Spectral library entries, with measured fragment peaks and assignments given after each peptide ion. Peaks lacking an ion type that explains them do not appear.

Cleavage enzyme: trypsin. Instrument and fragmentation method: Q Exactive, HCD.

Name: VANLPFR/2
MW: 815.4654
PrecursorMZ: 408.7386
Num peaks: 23
70.066 32 P immonium
72.081 100 V immonium
86.097 66 L/I immonium
87.056 10 N immonium
112.087 1 R-NH3 immonium
120.081 11 F immonium
143.117 49 a(2)
157.108 1 y(1)-H2O
158.092 5 y(1)-NH3
171.112 32 b(2)
175.118 24 y(1)
186.087 5 int AN
200.139 6 int NL-CO
228.132 2 int NL
285.154 19 b(3)
322.187 3 y(2)
402.211 5 y(3)-NH3
419.238 37 y(3)
532.321 9 y(4)
629.334 4 y(5)-NH3
646.364 35 y(5)
700.372 3 y(6)-NH3
717.401 18 y(6)
Chance of being right: 99%

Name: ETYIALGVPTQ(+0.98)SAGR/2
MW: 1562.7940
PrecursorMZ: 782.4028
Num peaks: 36
136.075 27 Y immonium
143.118 5 int LG-CO
157.133 9 int IA-CO
171.112 4 int LG
175.118 11 y(1)
185.127 9 int IA
213.086 12 b(2)-H2O
231.096 7 b(2)
232.139 4 y(2)
249.159 8 int YI-CO
254.149 3 int GVP
265.118 5 int TY
277.153 5 int YI
303.173 3 y(3)
348.190 5 int YIA
376.148 28 b(3)-H2O
378.200 4 int TYI
390.208 7 y(4)
394.159 23 b(3)
449.234 4 int TYIA
479.250 5 a(4)
489.232 12 b(4)-H2O
507.244 8 b(4)
550.288 4 a(5)
560.267 20 b(5)-H2O
578.278 15 b(5)
673.347 8 b(6)-H2O
691.359 3 b(6)
700.321 4 y(7)-NH3
717.349 100 y(7)
730.373 6 b(7)-H2O
816.417 21 y(8)
873.438 98 y(9)
986.523 48 y(10)
1057.559 56 y(11)
1170.641 11 y(12)
Chance of being right: 95%

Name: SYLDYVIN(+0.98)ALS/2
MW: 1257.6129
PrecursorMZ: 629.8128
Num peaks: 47
88.039 3 y(1)-H2O
106.050 52 y(1)
136.075 29 Y immonium
157.133 5 int AL-CO
159.076 16 int N(+0.98)A-CO
185.128 7 int AL
187.070 18 int N(+0.98)A
201.122 16 y(2)-H2O
213.159 7 int VI
219.133 96 y(2)
223.107 100 a(2)
229.117 18 int LD
235.143 8 int YV-CO
249.159 4 int YL-CO
251.101 68 b(2)
263.138 14 int YV
272.159 12 y(3)-H2O
277.153 7 int YL
279.096 17 int DY
300.154 61 int IN(+0.98)A
346.174 8 b(3)-H2O
364.184 18 b(3)
376.224 2 int YVI
378.166 21 int DYV
387.185 15 y(4)-H2O
392.180 23 int YLD
399.223 12 int VIN(+0.98)A
405.196 16 y(4)
413.238 10 int IN(+0.98)AL
461.200 23 b(4)-H2O
479.211 30 b(4)
491.248 21 int LDYV
500.270 9 y(5)-H2O
518.280 54 y(5)
555.239 2 int YLDY
599.336 3 y(6)-H2O
614.278 10 a(5)
617.342 6 y(6)
624.262 21 b(5)-H2O
642.272 22 b(5)
713.341 10 a(6)
723.329 19 b(6)-H2O
741.341 36 b(6)
836.406 3 b(7)-H2O
854.421 9 b(7)
1023.468 3 b(9)-NH3
1040.479 15 b(9)
Chance of being right: 99%

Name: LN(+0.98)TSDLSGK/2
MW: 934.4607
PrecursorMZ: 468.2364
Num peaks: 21
74.061 8 T immonium
84.081 6 K-NH3 immonium
86.097 100 L/I immonium
88.040 3 D immonium
129.102 16 y(1)-H2O
130.086 1 y(1)-NH3
147.112 3 y(1)
186.123 2 y(2)-H2O
201.122 4 a(2)
204.134 2 y(2)
229.117 6 b(2)
291.167 4 y(3)
402.693 3 y(8)-H2O 2+
404.249 2 y(4)
459.229 4 precursor-H2O 2+
519.272 3 y(5)
606.307 5 y(6)
707.352 8 y(7)
804.375 2 y(8)-H2O
805.363 1 y(8)-NH3
822.381 19 y(8)
Chance of being right: 99%